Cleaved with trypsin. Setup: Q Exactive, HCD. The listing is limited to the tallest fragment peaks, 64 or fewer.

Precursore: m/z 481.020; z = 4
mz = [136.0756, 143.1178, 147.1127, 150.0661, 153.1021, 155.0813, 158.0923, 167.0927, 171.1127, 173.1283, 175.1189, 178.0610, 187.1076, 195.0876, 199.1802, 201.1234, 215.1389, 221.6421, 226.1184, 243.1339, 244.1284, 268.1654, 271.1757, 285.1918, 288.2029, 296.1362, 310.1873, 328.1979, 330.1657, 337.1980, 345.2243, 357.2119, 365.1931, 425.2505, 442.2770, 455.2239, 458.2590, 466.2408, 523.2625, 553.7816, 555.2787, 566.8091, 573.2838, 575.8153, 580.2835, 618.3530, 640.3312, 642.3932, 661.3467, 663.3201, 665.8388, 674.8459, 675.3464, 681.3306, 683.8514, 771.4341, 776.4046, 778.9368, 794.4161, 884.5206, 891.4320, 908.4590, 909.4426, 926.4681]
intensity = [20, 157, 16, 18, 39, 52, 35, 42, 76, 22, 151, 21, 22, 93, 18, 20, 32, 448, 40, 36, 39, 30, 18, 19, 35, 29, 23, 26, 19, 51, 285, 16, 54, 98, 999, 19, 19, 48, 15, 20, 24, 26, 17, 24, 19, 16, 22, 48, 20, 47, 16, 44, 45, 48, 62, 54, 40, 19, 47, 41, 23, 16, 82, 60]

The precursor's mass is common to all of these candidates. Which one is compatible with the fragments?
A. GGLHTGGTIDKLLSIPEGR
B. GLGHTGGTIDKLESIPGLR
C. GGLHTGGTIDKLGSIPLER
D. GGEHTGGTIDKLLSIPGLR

Choose B, GLGHTGGTIDKLESIPGLR. Per candidate, the matched b and y ions number 13 for A, 21 for B, 13 for C and 8 for D.

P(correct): 0.99
Fragment ions: y1 at 175.1189, y2 at 288.2029, y3 at 345.2243, y4 at 442.2770, y4^2 at 221.6421, y6 at 642.3932, y7 at 771.4341, y8 at 884.5206, y15^2 at 778.9368, b2 at 171.1127, b4 at 365.1931, b5 at 466.2408, b6 at 523.2625, b7 at 580.2835, b8 at 681.3306, b9 at 794.4161, b10 at 909.4426, b10^2 at 455.2239, b12^2 at 575.8153, b13^2 at 640.3312, b14^2 at 683.8514, y1-17 at 158.0923, y2-17 at 271.1757, y3-17 at 328.1979, y4-17 at 425.2505, b2-18 at 153.1021, b8-18 at 663.3201, b9-18 at 776.4046, b10-18 at 891.4320, b12-18^2 at 566.8091, b14-18^2 at 674.8459, a2 at 143.1178, a4 at 337.1980, int. PG at 155.0813, int. GH-28 at 167.0927, int. SI-28 at 173.1283, int. GH at 195.0876, int. SI at 201.1234, int. TI at 215.1389, int. LE at 243.1339, int. DK at 244.1284, int. IPG at 268.1654, int. GHT at 296.1362, int. TID at 330.1657, int. IDK at 357.2119, int. TIDK at 458.2590, b14-18^2 M+1 at 675.3464